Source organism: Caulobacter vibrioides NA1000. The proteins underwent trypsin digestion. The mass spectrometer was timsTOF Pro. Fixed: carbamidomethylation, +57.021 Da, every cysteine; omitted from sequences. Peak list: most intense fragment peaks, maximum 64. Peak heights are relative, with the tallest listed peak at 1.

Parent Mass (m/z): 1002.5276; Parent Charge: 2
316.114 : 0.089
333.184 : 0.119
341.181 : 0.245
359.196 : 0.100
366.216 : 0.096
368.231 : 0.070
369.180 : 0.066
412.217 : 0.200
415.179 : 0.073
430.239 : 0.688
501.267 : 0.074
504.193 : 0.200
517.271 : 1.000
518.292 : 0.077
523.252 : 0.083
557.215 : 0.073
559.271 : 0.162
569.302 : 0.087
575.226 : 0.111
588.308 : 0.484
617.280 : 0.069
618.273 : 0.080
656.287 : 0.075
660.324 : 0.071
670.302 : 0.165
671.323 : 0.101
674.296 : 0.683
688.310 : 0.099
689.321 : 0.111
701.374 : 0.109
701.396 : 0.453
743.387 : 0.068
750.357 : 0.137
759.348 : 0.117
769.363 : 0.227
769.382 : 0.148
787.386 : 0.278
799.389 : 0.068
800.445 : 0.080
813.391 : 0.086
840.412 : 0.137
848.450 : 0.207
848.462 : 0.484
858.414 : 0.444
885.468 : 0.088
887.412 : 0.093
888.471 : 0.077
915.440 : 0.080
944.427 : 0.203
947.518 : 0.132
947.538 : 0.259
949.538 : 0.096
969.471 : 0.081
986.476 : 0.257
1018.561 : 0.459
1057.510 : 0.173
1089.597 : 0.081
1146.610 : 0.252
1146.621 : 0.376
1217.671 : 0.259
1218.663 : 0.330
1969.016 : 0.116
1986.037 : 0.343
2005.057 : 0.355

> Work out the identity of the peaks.
- 333.184: y3
- 430.239: y4
- 517.271: y5
- 588.308: y6
- 701.396: y7
- 848.462: y8
- 947.538: y9
- 1018.561: y10
- 1089.597: y11
- 1146.621: y12
- 1217.671: y13
- 359.196: b4
- 559.271: b6
- 674.296: b7
- 787.386: b8
- 858.414: b9
- 915.440: b10
- 986.476: b11
- 1057.510: b12
- 501.267: y10-NH3++
- 341.181: b4-H2O
- 412.217: b5-H2O
- 656.287: b7-H2O
- 769.382: b8-H2O
- 840.412: b9-H2O
- 316.114: int. AED

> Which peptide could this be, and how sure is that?
VASTAEDIAGAAVFLASPASR [very strong, 99%]

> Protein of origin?
D-xylose 1-dehydrogenase (CCNA_02738, A0A0H3C9W0), residues 230 to 250.

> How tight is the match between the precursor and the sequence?
With a calculated m/z of 1002.5235, the error comes to +4.1 ppm.

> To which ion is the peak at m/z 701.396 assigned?
m/z 701.396 corresponds to y7, i.e. the last 7 residues (LASPASR), charge 1+.

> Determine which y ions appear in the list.
y3, y4, y5, y6, y7, y8, y9, y10, y11, y12 and y13.